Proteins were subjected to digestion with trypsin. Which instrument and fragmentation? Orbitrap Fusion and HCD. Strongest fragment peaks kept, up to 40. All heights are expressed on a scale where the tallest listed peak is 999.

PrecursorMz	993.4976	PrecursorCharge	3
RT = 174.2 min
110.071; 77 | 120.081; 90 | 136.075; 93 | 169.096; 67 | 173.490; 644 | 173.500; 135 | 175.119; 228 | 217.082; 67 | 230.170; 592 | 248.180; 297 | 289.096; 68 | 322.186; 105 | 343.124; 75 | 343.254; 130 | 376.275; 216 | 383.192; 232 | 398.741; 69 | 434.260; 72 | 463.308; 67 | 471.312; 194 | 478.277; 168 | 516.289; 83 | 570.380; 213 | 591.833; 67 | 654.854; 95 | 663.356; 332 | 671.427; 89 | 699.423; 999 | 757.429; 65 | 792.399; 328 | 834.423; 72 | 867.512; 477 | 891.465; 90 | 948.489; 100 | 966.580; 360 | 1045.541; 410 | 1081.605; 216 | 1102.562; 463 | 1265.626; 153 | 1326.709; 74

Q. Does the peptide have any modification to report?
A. Modified: yes (a TMT 6/10/11-plex tag on the N-terminus and carbamidomethylation on C14).

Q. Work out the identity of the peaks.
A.
- immonium F, 120.081
- immonium Y, 136.075
- internal-PA, 169.096
- y1, 175.119
- internal-DT, 217.082
- tag ion, 230.170
- internal-QC[Carbamidomethyl], 289.096
- y2, 322.186
- b1, 343.254
- internal-PAVD, 383.192
- b2, 471.312
- y4, 478.277
- b3, 570.380
- y6, 663.356
- a4, 671.427
- b4, 699.423
- y7, 792.399
- b6, 867.512
- y8, 891.465
- y9, 948.489
- b7, 966.580
- y10, 1045.541
- b8, 1081.605
- y11, 1102.562
- y12, 1265.626
- b11, 1326.709

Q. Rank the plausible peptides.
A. [TMT6plex]-LQVEPAVDTSGVQC[Carbamidomethyl]YGPGVEGQGVFR
Assignment confidence: 99%
Could also be: none

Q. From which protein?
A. Filamin A, alpha (FLNA, A0A0B8RSX6), residues 1247 to 1272.

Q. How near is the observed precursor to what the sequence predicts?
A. We calculate m/z 993.5008, so the error is -3.3 ppm.

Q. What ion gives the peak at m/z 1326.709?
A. m/z 1326.709 is due to b11, that is, the first 11 residues (LQVEPAVDTSG), charge 1+.

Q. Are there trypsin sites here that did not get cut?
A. No site was missed.